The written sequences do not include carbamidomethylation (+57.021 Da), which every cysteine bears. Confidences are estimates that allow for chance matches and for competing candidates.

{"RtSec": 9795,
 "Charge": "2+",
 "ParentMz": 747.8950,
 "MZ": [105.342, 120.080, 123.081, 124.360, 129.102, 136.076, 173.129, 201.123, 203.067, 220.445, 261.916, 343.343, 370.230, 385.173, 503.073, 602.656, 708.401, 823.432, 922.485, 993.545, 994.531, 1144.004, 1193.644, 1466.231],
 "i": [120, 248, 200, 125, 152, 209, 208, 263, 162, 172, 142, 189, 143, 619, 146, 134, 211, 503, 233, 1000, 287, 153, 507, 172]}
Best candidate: DSVTVAVDAVIYSR (0.90)
Calculated mass: 1493.7726 Da | Mass error: +1.9 ppm | Explained intensity: 62% | Backbone bonds with an ion: 6 of 13 | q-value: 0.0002
Marked peaks: Imm-Y = 136.08, internal VT-CO = 173.13, internal VT = 201.12, b2 = 203.07, b4-H2O = 385.17, y6 = 708.40, y7 = 823.43, y8 = 922.49, y9 = 993.55, y11 = 1193.64

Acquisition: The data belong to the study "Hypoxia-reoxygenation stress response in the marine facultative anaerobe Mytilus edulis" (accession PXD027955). Taxon: Mytilus edulis. Conditions of this sample: material: digestive gland mitochondria; extract: phosphoprotein enrichment; treatment: hypoxia-reoxygenation (10 min anoxia, 15 min reoxygenation). Protein digestion was performed with trypsin. Tandem mass spectra were obtained on Q Exactive.